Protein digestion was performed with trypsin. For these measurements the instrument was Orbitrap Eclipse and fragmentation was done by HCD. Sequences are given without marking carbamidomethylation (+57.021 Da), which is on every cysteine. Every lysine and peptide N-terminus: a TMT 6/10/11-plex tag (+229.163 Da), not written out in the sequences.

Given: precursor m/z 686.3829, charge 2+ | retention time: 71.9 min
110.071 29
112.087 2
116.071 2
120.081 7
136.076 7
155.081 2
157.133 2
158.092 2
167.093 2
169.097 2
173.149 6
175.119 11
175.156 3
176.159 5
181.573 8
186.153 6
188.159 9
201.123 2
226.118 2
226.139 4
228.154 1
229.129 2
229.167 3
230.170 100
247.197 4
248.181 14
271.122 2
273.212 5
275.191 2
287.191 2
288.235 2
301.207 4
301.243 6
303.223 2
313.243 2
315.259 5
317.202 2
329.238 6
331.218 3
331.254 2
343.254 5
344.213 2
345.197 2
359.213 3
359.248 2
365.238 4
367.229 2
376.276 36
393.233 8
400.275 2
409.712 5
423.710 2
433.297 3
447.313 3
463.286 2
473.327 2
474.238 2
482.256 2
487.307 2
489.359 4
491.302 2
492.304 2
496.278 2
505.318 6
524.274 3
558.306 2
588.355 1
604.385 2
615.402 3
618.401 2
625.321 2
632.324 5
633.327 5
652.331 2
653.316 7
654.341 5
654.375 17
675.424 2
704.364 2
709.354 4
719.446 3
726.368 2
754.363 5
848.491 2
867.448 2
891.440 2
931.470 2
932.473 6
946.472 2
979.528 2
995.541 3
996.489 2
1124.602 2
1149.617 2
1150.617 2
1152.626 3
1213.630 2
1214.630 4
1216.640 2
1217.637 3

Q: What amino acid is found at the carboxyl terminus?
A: Residue: lysine (K).

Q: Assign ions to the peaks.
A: y1 +K at 376.276 | y2 +E at 505.318 | y3 +I at 618.401 | y4 +T at 719.446 | y5 +E at 848.491 | y6 +M at 979.528 | b1 +Y at 393.233 | b2 +M at 524.274 | b3 +E at 653.316 | b4 +T at 754.363 | b5 +I at 867.448 | b6 +E at 996.489 | y1-NH3 at 359.248 | y2-H2O at 487.307 | a1 at 365.238 | a2 at 496.278 | a3 at 625.321 | a4 at 726.368 | Y immonium at 136.076 | intact tag at 230.170

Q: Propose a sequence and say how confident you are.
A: YMETIEK
Match probability: 99%